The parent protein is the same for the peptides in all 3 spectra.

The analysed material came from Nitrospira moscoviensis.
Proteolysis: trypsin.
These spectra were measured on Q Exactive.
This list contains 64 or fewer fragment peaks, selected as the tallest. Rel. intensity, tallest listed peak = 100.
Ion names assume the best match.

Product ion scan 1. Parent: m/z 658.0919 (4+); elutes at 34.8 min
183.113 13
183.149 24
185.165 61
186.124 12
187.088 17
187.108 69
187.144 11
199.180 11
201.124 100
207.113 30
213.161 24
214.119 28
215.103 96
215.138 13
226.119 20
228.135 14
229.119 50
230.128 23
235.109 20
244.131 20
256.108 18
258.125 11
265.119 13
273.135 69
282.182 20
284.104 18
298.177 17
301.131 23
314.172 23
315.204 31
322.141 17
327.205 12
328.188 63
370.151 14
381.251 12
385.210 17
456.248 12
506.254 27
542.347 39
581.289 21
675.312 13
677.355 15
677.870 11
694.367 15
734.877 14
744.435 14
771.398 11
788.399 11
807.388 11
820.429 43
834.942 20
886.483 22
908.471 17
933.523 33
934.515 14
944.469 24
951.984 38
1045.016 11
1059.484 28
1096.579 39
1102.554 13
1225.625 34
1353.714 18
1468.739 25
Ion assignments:
y3: 315.20
y5: 542.35
y7: 820.43
y8: 933.52
y9: 1096.58
y10: 1225.63
y11: 1353.71
y11++: 677.36
y12: 1468.74
y12++: 734.88
y14++: 834.94
y15++: 908.47
y16++: 951.98
y17++: 1045.02
b2: 215.10
b3: 328.19
y2-NH3: 201.12
y3-NH3: 298.18
b8-NH3: 944.47
a2: 187.11
internal LV-CO: 185.17
internal VN-CO: 186.12
internal SF-CO: 207.11
internal LV: 213.16
internal VN: 214.12
internal DL: 229.12
internal SF: 235.11
internal DK: 244.13
internal NW-CO: 273.14
internal NW: 301.13
internal SFS: 322.14
internal LVN: 327.21
ID: VDLVNWSFSIDKEYLYDRAPAK (0.99)

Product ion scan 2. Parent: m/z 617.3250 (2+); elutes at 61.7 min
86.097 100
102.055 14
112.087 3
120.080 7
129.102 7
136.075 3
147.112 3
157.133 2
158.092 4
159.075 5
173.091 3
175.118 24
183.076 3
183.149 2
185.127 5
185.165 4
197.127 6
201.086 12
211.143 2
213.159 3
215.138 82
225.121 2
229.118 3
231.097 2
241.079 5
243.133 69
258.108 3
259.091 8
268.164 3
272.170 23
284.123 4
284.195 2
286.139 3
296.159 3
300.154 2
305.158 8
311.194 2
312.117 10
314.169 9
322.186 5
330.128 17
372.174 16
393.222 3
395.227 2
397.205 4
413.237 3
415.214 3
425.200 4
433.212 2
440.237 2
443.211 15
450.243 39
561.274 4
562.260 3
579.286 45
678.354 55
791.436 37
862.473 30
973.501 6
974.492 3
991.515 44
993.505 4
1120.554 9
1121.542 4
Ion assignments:
y1: 175.12
y2: 322.19
y3: 393.22
y4: 450.24
y5: 579.29
y6: 678.35
y7: 791.44
y8: 862.47
y9: 991.52
y10: 1120.55
b2: 243.13
b3: 372.17
b4: 443.21
y1-NH3: 158.09
y2-NH3: 305.16
y4-NH3: 433.21
y5-H2O: 561.27
y5-NH3: 562.26
y9-H2O: 973.50
y9-NH3: 974.49
b2-H2O: 225.12
b4-H2O: 425.20
a2: 215.14
a4: 415.21
internal AL-CO: 157.13
internal EA-CO: 173.09
internal EA-H2O: 183.08
internal AL: 185.13
internal LV-CO: 185.17
internal EA: 201.09
internal LV: 213.16
internal VE: 229.12
internal EE-CO: 231.10
internal EE-H2O: 241.08
internal EGA: 258.11
internal EE: 259.09
internal ALV: 284.20
internal VEG: 286.14
internal EAL-H2O: 296.16
internal EEA-H2O: 312.12
internal EAL: 314.17
internal EEA: 330.13
internal EALV: 413.24
imm(L/I): 86.10
imm(E): 102.06
imm(R-NH3): 112.09
imm(F): 120.08
ID: LEEALVEGAFR (0.99)

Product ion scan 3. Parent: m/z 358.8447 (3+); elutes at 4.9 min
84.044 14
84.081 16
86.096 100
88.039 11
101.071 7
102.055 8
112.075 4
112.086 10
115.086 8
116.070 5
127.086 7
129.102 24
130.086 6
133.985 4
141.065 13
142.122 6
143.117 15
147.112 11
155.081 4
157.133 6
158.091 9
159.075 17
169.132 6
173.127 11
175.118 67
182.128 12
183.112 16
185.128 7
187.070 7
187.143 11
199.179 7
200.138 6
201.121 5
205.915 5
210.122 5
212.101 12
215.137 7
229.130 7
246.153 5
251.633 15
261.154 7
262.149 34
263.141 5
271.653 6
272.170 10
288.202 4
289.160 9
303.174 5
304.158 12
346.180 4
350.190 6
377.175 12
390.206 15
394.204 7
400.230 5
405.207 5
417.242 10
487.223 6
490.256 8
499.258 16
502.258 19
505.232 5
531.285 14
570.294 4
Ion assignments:
y1: 175.12
y2: 289.16
y3: 390.21
y4: 505.23
b5: 499.26
b6: 570.29
y1-NH3: 158.09
y4-H2O: 487.22
a2: 143.12
imm(L/I): 86.10
imm(D): 88.04
imm(R-NH3): 112.09
ID: GLRGDADTNR (0.99)

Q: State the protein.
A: Peptidase C14 caspase domain-containing protein (NITMOv2_3684, A0A0K2GGK9).

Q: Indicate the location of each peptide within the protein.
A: LEEALVEGAFR (81-91), VDLVNWSFSIDKEYLYDRAPAK (114-135), GLRGDADTNR (561-570).

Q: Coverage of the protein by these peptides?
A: 43 of 630 residues covered (7%).